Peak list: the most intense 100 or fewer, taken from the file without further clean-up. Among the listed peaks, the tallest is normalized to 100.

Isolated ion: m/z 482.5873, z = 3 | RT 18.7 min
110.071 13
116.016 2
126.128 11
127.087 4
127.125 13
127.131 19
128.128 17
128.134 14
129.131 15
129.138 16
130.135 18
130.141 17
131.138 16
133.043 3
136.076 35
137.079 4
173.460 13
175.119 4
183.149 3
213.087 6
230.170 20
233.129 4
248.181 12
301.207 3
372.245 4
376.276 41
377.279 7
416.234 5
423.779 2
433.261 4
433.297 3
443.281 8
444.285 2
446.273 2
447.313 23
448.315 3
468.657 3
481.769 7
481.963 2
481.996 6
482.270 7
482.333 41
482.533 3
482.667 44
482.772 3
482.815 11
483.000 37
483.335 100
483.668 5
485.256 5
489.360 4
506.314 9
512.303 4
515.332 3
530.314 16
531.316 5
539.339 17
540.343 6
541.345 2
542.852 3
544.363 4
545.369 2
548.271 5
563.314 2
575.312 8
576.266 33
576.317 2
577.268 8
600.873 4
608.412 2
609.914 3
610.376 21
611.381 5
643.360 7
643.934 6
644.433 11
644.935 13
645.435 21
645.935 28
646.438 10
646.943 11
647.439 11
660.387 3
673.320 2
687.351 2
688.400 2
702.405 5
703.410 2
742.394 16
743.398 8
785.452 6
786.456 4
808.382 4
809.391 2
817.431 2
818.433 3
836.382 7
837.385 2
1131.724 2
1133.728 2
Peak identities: 376.28 y1, 447.31 y2, 610.38 y3, 301.21 b1, 416.23 b2, 576.27 b3, 673.32 b4, 836.38 b5, 548.27 a3, 808.38 a5, 133.04 immonium C(cam), 136.08 immonium Y, 230.17 cleaved tag, 126.13 tag reporter, 127.13 tag reporter, 127.13 tag reporter, 128.13 tag reporter, 128.13 tag reporter, 129.13 tag reporter, 129.14 tag reporter, 130.14 tag reporter, 130.14 tag reporter, 131.14 tag reporter, 137.08 immonium Y iso1, 377.28 y1 iso1, 448.32 y2 iso1, 577.27 b3 iso1, 611.38 y3 iso1, 809.39 a5 iso1, 837.39 b5 iso1
ID: [+229.1629]-ADC[+57.0215]PYYAK[+229.1629] (0.99)
Mods: a TMT 6/10/11-plex tag on the N-terminus, carbamidomethylation on C3 and a TMT 6/10/11-plex tag on K8
Molecular formula: C60[13C]8H102N12[15N]2O18S
Calculated monoisotopic mass: 1444.7426 Da
Precursor mass error: -1.8 ppm
Explained intensity: 38%
Bond coverage: 7 of 7
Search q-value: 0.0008
From protein: Putative malate dehydrogenase 1B (MDH1B, Q5I0G3)
Residues: 10-17
Protein's organism: Homo sapiens
Residues whose order the peaks leave open: none
Further peaks fit a co-eluting peptide: [+229.1629]-AAASPDYYK[+229.1629], 3+, precursor 481.93. Ions: 372.25 b2, 443.28 b3, 530.31 b4, 539.34 y2, 702.41 y3, 742.39 b6, 817.43 y4

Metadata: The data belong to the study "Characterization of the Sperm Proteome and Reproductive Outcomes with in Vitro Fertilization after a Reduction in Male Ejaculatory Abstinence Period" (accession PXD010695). Species sampled: Homo sapiens. Experimental condition: material: sperm from semen; clinical group: normal. The digesting enzyme was trypsin. Note that the data were acquired on Orbitrap Fusion with HCD fragmentation.